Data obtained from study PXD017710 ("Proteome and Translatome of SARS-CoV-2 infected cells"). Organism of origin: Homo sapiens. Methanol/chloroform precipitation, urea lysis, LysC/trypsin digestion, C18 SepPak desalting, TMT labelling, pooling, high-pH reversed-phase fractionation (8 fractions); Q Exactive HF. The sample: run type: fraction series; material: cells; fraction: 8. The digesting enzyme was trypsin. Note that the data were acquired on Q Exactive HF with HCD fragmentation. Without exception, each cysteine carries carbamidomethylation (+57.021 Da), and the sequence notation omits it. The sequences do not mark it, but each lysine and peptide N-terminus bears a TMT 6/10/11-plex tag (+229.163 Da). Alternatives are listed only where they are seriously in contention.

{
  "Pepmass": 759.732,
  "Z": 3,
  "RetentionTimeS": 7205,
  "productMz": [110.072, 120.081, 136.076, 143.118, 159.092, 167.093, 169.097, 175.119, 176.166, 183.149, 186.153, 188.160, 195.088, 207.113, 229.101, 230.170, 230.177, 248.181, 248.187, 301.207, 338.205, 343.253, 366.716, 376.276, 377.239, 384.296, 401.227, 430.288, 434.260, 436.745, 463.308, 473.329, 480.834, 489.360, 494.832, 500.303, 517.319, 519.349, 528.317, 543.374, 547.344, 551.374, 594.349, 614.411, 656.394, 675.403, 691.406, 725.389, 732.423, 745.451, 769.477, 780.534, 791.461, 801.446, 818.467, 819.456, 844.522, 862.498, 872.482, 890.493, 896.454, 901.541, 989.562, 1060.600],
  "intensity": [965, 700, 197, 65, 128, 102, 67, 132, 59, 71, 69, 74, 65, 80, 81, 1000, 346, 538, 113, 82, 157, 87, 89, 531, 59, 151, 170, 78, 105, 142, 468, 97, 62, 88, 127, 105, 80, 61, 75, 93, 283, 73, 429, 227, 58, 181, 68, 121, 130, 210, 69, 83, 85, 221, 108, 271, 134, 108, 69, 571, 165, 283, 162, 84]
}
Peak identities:
230.170	tag ion
120.081	imm(F)
890.493	b7
376.276	y1
463.308	y2
594.349	y3
547.344	b3
819.456	b6
801.446	b6-H2O
675.403	b4
896.454	y6
989.562	b8
732.423	b5
725.389	y4
862.498	a7
434.260	b2
791.461	a6
1060.600	b9
872.482	b7-H2O
519.349	a3
377.239	b1
Call: FGLQGSAVASSFGNMMSK - 0.99
Formula: C94[13C]8H163N23[15N]2O29S2; Bond coverage: 14 of 17; Protein: Pantothenate kinase 1 (PANK1, Q8TE04); Position in protein: 486-503; Organism: Homo sapiens; Order taken from the database: S10-F12, G13-N14